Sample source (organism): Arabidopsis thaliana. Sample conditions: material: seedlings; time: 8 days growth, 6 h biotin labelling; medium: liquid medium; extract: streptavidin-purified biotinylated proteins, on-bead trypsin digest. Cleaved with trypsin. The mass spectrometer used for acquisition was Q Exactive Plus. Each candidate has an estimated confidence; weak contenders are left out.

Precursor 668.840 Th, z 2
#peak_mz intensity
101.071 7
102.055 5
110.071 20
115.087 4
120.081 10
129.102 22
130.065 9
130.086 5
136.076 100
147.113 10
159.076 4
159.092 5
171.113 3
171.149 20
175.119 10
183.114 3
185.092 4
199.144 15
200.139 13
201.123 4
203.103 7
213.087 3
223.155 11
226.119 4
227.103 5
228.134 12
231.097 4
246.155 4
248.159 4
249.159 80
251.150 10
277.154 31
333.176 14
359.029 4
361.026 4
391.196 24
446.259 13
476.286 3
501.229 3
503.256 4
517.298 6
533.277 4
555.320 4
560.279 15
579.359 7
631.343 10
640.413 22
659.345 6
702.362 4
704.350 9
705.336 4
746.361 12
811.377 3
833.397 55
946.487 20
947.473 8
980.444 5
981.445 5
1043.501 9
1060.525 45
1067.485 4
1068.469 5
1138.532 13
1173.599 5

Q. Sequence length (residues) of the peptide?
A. It has 12 residues.

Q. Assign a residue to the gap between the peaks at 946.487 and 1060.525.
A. The match is asparagine (N): gap 114.038, residue mass 114.043.

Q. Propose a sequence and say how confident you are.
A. {"YLNLSDNALGEK": 0.99}

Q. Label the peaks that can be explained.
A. 102.055: imm(E), 129.102: y1-H2O, 130.086: y1-NH3, 136.076: imm(Y), 147.113: y1, 171.113: internal LG, 183.114: internal LS-H2O, 200.139: internal LN-CO, 201.123: internal LS, 228.134: internal LN, 249.159: a2, 277.154: b2, 333.176: y3, 391.196: b3, 446.259: y4, 517.298: y5, 631.343: y6, 746.361: y7, 833.397: y8, 946.487: y9, 1060.525: y10, 1173.599: y11

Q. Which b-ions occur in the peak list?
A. b2 and b3.

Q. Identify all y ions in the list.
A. y1, y3, y4, y5, y6, y7, y8, y9, y10 and y11.

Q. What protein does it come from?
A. RAN GTPase-activating protein 1 (RANGAP1, Q9LE82), residues 213 to 224 (other genes whose proteins hold it: 1).

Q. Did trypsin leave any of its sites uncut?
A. Missed sites: 0.